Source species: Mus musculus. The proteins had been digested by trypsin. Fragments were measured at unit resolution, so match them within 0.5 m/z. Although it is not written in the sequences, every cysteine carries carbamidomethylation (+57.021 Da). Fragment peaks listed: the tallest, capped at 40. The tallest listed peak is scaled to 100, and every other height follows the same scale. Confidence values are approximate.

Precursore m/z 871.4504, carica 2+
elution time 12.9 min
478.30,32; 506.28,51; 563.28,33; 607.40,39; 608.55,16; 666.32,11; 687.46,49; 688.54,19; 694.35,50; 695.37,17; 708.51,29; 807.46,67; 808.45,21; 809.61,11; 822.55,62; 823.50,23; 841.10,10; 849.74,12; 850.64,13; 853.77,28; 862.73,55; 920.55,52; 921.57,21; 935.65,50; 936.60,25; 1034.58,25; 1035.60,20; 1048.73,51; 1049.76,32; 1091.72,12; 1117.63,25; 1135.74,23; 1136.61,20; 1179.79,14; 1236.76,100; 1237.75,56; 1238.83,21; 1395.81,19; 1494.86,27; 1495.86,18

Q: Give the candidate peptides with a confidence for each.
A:
1. (pyro)-QGSLHGMLINTPYVTK [confident]

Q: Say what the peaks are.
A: {"478.30": "a5", "506.28": "b5", "563.28": "b6", "607.40": "y5", "608.55": "y5 isotope", "666.32": "a7", "687.46": "y12++", "694.35": "b7", "695.37": "b7 isotope", "708.51": "y6", "807.46": "b8", "808.45": "b8 isotope", "822.55": "y7", "823.50": "y7 isotope", "862.73": "prec-H2O++", "920.55": "b9", "921.57": "b9 isotope", "935.65": "y8", "936.60": "y8 isotope", "1034.58": "b10", "1035.60": "b10 isotope", "1048.73": "y9", "1049.76": "y9 isotope", "1117.63": "b11-H2O", "1135.74": "b11", "1136.61": "b11 isotope", "1179.79": "y10", "1236.76": "y11", "1237.75": "y11 isotope", "1395.81": "b13", "1494.86": "b14", "1495.86": "b14 isotope"}

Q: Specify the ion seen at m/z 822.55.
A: m/z 822.55 is assigned as y7, that is, the last 7 residues (NTPYVTK), charge 1+.

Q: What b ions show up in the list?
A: b5, b6, b7, b8, b9, b10, b11, b13 and b14.

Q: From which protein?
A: Acetyl-CoA carboxylase 2 (Acacb, E9Q4Z2), residues 1674 to 1689.